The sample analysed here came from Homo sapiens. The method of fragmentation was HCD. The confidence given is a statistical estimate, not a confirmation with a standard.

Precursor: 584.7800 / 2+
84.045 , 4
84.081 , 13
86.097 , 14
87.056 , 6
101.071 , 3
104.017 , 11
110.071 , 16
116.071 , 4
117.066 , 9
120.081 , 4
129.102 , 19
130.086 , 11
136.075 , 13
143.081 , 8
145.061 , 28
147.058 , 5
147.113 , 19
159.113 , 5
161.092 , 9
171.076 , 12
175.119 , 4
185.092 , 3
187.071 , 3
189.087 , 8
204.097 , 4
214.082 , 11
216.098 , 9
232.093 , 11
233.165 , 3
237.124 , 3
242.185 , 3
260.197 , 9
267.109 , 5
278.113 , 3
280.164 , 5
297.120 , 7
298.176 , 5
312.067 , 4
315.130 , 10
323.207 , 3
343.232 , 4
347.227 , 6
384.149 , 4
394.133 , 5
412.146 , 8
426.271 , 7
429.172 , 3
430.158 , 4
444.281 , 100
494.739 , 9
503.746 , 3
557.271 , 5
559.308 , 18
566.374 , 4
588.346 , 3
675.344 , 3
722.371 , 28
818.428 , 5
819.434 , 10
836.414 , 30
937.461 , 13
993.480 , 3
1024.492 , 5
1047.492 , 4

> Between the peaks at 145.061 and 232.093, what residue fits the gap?
The peaks are 87.032 apart, matching serine (S) with residue mass 87.032.

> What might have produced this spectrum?
SGSTNYN[+0.9840]PSLK
Assignment confidence: confident

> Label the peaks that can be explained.
84.081 Imm-K-NH3; 86.097 Imm-L/I; 87.056 Imm-N; 117.066 a2; 129.102 y1-H2O; 130.086 y1-NH3; 136.075 Imm-Y; 145.061 b2; 147.113 y1; 161.092 int ST-CO; 171.076 int ST-H2O; 185.092 int PS; 189.087 int ST; 204.097 a3; 214.082 b3-H2O; 216.098 int TN; 232.093 b3; 242.185 y2-H2O; 260.197 y2; 278.113 int NY; 280.164 int PSL-H2O; 298.176 int PSL; 315.130 b4-H2O; 347.227 y3; 426.271 y4-H2O; 429.172 b5-H2O; 430.158 b5-NH3; 444.281 y4; 503.746 y9-H2O++; 559.308 y5; 722.371 y6; 836.414 y7; 937.461 y8; 1024.492 y9